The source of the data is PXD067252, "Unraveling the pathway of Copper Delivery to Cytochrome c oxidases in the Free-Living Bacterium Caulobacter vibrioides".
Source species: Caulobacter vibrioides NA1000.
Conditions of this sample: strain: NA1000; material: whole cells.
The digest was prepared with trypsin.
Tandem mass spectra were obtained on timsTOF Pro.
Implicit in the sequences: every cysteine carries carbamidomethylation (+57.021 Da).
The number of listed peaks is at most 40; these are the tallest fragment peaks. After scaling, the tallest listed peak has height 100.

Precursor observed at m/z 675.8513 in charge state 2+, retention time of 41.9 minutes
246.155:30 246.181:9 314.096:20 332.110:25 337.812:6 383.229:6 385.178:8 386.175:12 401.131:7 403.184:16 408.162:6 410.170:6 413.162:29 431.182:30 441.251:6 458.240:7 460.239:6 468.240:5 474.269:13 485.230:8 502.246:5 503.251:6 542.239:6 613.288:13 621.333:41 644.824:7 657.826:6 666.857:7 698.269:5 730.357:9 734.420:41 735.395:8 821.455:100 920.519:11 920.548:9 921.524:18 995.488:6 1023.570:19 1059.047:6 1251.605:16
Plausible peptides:
* VN[+0.9840]DTVSLFLDAR, probability 98%
Molecular formula: C59H95N15O21
Monoisotopic mass: 1349.6827 Da
Error: +4.0 ppm
Backbone bonds with an ion: 7 of 11
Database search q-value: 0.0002
Protein: TonB dependent receptor (CCNA_03615, A0A0H3CDK2)
Position in protein: 635-646
Neutral mass: 1349.688 Da
Fragment matches: 246.155 [y2], 314.096 [int N[+0.9840]DT-H2O], 332.110 [int N[+0.9840]DT], 403.184 [a4], 413.162 [b4-H2O], 431.182 [b4], 474.269 [y4], 621.333 [y5], 730.357 [b7], 734.420 [y6], 821.455 [y7], 920.519 [y8], 1251.605 [y11]